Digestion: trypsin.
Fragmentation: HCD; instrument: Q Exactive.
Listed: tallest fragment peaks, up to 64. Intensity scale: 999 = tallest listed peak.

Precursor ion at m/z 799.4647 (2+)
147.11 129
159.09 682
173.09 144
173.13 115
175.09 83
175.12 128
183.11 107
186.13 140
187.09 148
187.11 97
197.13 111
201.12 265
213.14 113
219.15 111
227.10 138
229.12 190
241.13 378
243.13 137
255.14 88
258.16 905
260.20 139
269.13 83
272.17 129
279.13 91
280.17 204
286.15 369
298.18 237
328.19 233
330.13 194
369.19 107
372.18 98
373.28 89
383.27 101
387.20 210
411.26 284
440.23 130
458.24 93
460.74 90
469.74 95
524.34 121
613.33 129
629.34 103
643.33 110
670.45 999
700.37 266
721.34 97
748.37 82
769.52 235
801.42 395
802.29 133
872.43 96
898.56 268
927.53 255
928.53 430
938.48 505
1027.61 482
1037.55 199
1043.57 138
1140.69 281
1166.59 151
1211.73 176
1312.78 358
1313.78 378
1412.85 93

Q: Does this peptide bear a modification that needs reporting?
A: No.

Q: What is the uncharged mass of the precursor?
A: It is 1596.915 Da, since (m/z − 1.00728) × 2 gives that value.

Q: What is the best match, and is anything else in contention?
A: WVTALEEVPSLIIK - firm

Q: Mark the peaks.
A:
y1 147.11
y2 260.20
y3 373.28
y6 670.45
y7 769.52
y8 898.56
y9 1027.61
y10 1140.69
y11 1211.73
y12 1312.78
b2 286.15
b3 387.20
b4 458.24
b6 700.37
b3-H2O 369.19
b4-H2O 440.23
a2 258.16
internal-TA 173.09
internal-VT-CO 173.13
internal-VT-H2O 183.11
internal-VP 197.13
internal-VT 201.12
internal-EV 229.12
internal-LE 243.13
internal-PSL-H2O 280.17
internal-PSL 298.18
internal-LEE 372.18
internal-PSLI 411.26
internal-PSLII 524.34
immonium W 159.09
y12 isotope 1313.78

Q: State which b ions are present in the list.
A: b2, b3, b4 and b6.

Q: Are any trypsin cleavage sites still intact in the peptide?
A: No missed sites.

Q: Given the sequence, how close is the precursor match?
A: The m/z calculates to 799.4636, so the error is +1.3 ppm.

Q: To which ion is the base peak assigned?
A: It is y6 at m/z 670.45: the last 6 residues (PSLIIK), charge 1+.